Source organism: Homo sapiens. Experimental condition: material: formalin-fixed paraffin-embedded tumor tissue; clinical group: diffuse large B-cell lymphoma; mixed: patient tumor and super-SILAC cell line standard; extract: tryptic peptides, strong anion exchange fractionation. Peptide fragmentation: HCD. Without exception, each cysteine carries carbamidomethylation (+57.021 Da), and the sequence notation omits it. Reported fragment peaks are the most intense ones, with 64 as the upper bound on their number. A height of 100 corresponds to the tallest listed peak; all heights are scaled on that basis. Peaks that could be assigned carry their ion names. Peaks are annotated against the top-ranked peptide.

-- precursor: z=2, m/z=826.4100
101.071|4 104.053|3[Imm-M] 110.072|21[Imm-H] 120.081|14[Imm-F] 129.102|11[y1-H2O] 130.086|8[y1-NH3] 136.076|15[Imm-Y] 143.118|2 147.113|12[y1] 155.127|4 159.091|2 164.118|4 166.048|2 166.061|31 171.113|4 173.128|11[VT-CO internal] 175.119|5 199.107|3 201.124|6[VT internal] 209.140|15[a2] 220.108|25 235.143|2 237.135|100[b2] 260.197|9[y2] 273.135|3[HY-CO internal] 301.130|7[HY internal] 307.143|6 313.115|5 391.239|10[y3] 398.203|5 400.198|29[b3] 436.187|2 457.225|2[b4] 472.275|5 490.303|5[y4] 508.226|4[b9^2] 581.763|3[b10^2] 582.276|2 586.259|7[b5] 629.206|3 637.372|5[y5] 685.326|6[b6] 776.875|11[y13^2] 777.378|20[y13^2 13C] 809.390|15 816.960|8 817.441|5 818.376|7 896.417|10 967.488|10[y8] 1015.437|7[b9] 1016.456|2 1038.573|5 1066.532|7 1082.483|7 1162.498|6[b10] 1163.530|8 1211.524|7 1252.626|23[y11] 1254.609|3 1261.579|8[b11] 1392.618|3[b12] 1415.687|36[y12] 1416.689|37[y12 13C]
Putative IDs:
#1 VHYGEVTNDFVMLK - 0.99
Calculated mass: 1650.8076 Da; Share of listed intensity explained: 70%; Backbone bonds with an ion: 11 of 13; Protein: Large ribosomal subunit protein uL3 (RPL3, P39023); Taxon: Homo sapiens